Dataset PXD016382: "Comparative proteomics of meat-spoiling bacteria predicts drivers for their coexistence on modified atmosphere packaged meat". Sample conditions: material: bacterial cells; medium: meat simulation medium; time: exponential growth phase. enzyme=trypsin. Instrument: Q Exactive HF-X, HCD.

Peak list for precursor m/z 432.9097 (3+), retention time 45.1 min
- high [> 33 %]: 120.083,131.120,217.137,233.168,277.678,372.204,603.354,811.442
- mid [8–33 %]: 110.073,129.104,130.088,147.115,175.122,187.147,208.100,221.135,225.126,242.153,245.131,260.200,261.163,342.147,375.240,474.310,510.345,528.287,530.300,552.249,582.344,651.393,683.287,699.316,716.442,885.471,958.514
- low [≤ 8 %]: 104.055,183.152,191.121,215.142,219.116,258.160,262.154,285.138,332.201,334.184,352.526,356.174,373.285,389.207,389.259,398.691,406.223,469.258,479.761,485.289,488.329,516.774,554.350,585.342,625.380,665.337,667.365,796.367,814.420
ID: LQPFGEDHLLK 99%
Elemental formula: C60H93N15O17 | Mass error: +15.3 ppm | Matched intensity: 37% | Bond coverage: 8 of 10 | Observed mass: 1295.707 Da
Interpreted peaks: [(120.083, "Imm-F"), (811.442, "y7+"), (242.153, "b2+"), (958.514, "y8+"), (129.104, "y1-H2O+"), (528.287, "y9++"), (225.126, "b2-NH3+"), (147.115, "y1+"), (110.073, "Imm-H"), (187.147, "y3++"), (130.088, "y1-NH3+"), (260.200, "y2+"), (683.287, "PFGEDH internal"), (510.345, "y4+"), (352.526, "y9+++"), (479.761, "y8++"), (625.380, "y5+"), (406.223, "y7++"), (373.285, "y3+")]
Looks chimeric with: TRNPIIFAFHPSAQK (4+), giving b2+ 258.160, b3+ 372.204, b4+ 469.258, y5+ 530.300, b5+ 582.344, y6+ 667.365, y8+ 885.471